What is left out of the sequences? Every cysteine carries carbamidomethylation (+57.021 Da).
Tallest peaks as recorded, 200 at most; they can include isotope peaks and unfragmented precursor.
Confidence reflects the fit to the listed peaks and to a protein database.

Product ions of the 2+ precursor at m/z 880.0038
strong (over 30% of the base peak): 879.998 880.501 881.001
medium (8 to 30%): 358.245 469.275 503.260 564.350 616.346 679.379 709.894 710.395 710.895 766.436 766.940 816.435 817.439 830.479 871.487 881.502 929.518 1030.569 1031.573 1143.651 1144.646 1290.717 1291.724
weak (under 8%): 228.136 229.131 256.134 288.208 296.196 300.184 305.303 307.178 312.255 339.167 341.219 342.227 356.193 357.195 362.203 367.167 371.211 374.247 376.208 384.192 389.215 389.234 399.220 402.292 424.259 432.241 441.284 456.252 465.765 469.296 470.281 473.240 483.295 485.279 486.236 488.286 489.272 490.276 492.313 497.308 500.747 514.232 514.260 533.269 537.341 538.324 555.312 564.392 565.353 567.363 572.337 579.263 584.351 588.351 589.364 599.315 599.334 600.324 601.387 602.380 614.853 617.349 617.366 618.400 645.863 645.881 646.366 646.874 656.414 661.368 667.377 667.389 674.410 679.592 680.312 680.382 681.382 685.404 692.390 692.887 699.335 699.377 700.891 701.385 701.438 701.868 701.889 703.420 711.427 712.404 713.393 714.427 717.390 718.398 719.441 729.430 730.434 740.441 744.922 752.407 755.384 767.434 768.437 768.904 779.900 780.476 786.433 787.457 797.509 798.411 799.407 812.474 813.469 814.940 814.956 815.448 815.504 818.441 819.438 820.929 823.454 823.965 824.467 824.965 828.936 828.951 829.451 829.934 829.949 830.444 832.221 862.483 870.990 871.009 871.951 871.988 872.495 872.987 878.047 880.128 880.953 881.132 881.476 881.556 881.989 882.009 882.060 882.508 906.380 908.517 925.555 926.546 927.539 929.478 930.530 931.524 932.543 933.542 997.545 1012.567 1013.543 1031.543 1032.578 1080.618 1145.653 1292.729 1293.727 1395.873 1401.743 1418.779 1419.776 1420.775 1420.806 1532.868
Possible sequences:
1. LNLQFLTLHDYLLR [almost certain, 99%]
Modified residues: none
Monoisotopic mass: 1757.9828 Da
Error: +5.8 ppm
Share of listed intensity explained: 75%
Bond coverage: 11 of 13
Annotation: y2 at 288.208; y4 at 564.350; y5 at 679.379; y6 at 816.435; y7 at 929.518; y8 at 1030.569; y9 at 1143.651; y9 2+ at 572.337; y10 at 1290.717; y10 2+ at 645.863; y11 at 1418.779; y11 2+ at 709.894; y12 2+ at 766.436; y13 2+ at 823.454; b2 at 228.136; b3 at 341.219; b4 at 469.275; b5 at 616.346; b6 at 729.430; b7 at 830.479; b9 at 1080.618; y5-H2O at 661.368; y8-H2O at 1012.567; y8-NH3 at 1013.543; y11-NH3 at 1401.743; y11-H2O 2+ at 700.891; y11-NH3 2+ at 701.385; y13-NH3 2+ at 814.940; b5-NH3 at 599.315; b6-H2O at 711.427; b6-NH3 at 712.404; b7-H2O at 812.474; b8-H2O at 925.555; b8-NH3 at 926.546; a4 at 441.284; a5 at 588.351; a6 at 701.438; p-H2O 2+ at 870.990; p-NH3 2+ at 871.487; p 2+ at 879.998; internal NLQ at 356.193; internal NLQF at 503.260; internal NLQ isotope at 357.195; b4 isotope at 470.281; y4 isotope at 565.353; b5 isotope at 617.349; y10 2+ isotope at 646.366; y5 isotope at 680.382; y5 2nd isotope at 681.382; y11-NH3 2+ isotope at 701.889; y11 2+ isotope at 710.395; y11 2+ 2nd isotope at 710.895; b6 isotope at 730.434; y12 2+ isotope at 766.940; y13-NH3 2+ isotope at 815.448; y6 isotope at 817.439; y6 2nd isotope at 818.441; y6 3rd isotope at 819.438; p-NH3 2+ isotope at 871.988; p-NH3 2+ 2nd isotope at 872.495; p 2+ isotope at 880.501; p 2+ 2nd isotope at 881.001; p 2+ 3rd isotope at 881.502; y8 isotope at 1031.573; y8 2nd isotope at 1032.578; y9 isotope at 1144.646; y9 2nd isotope at 1145.653; y10 isotope at 1291.724; y10 2nd isotope at 1292.729; y10 3rd isotope at 1293.727; y11 isotope at 1419.776

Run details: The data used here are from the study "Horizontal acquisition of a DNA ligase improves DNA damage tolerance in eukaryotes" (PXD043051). The sample analysed here came from Adineta vaga. The sample: material: whole animal soluble protein extract. Digestion: trypsin. MS/MS acquired on timsTOF Pro.